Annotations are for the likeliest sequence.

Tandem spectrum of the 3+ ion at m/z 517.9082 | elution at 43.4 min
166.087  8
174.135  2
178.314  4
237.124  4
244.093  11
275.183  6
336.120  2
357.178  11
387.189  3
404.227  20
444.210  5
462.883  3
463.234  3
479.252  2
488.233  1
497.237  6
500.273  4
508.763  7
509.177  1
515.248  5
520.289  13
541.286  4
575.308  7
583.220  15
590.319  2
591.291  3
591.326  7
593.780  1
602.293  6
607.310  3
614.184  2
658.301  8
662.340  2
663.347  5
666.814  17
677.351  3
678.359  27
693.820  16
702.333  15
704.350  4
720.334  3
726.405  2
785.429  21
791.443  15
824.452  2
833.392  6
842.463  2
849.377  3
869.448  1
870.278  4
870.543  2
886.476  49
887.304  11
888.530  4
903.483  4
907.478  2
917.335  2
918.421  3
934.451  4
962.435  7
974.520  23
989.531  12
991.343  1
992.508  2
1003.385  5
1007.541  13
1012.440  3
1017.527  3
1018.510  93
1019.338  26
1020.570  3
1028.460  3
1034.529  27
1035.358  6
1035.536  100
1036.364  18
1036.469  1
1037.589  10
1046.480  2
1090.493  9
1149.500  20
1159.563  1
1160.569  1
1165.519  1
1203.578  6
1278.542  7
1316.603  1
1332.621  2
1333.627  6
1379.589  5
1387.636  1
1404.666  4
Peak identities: 166.087 [y1]; 174.135 [c1]; 237.124 [y2]; 275.183 [c2]; 404.227 [c3]; 463.234 [z4]; 479.252 [y4]; 541.286 [c4]; 591.291 [z5]; 593.780 [b9++]; 602.293 [c9++]; 607.310 [y5]; 658.301 [b10++]; 666.814 [c10++]; 693.820 [b11++]; 702.333 [c11++]; 704.350 [c5]; 720.334 [z6]; 833.392 [c6]; 849.377 [z7]; 962.435 [c7]; 1012.440 [z8]; 1028.460 [y8]; 1090.493 [c8]; 1149.500 [z9]; 1165.519 [y9]; 1203.578 [c9]; 1278.542 [z10]; 1332.621 [c10]; 1379.589 [z11]
Shortlist:
1. RTEHYEEQIEAF (high)
Bond coverage: 11 of 11; Protein match: Complement component C9 (C9, P02748); Organism: Homo sapiens; Order taken from the database: none

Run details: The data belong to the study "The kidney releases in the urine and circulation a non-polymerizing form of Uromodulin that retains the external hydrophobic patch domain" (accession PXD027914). Species of origin: Homo sapiens. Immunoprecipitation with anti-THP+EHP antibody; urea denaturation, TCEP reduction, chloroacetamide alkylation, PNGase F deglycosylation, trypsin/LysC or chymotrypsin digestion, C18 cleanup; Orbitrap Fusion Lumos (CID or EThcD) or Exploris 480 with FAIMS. Conditions of this sample: method: Orbitrap Fusion Lumos, chymotrypsin digest, EThcD. The peptides result from digestion with chymotrypsin. MS/MS fragmentation: EThcD.